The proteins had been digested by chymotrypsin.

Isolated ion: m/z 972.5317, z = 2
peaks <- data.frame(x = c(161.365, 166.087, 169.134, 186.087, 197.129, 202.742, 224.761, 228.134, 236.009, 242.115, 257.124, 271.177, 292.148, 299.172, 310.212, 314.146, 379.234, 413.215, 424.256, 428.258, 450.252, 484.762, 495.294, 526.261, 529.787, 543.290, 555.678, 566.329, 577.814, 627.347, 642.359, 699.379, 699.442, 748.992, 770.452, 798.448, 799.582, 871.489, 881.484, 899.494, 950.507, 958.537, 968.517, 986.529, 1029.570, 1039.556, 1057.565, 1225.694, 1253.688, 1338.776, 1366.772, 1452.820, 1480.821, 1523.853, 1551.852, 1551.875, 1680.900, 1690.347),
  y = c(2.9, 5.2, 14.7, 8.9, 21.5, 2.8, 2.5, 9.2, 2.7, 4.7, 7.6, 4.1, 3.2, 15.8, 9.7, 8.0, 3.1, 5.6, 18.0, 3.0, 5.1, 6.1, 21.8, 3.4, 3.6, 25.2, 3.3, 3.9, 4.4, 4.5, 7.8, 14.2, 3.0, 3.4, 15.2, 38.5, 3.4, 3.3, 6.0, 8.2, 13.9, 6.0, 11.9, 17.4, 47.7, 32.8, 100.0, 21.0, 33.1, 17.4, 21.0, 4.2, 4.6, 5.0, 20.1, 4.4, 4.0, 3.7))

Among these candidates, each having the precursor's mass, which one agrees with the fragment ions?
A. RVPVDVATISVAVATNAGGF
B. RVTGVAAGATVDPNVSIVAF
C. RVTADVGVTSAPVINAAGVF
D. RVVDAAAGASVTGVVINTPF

Option C: RVTADVGVTSAPVINAAGVF. Matched b and y ion counts: 1 for A, 1 for B, 16 for C and 1 for D.

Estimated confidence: 0.99
Peak annotations:
166.087,y1
169.134,internal PV-CO
186.087,internal NA
197.129,internal PV
228.134,internal IN
257.124,internal NAA
299.172,internal INA
310.212,internal PVI
314.146,internal NAAG
424.256,internal PVIN
428.258,b4
484.762,b10-H2O(2+)
495.294,internal PVINA
526.261,b5-NH3
543.290,b5
566.329,internal PVINAA
577.814,b12(2+)
627.347,b13(2+)
642.359,b6
699.379,b7
770.452,a8
798.448,b8
881.484,b9-H2O
899.494,b9
958.537,y10
968.517,b10-H2O
986.529,b10
1029.570,a11
1039.556,b11-H2O
1057.565,b11
1225.694,a13
1253.688,b13
1338.776,a14
1366.772,b14
1452.820,a15
1480.821,b15
1523.853,a16
1551.852,b16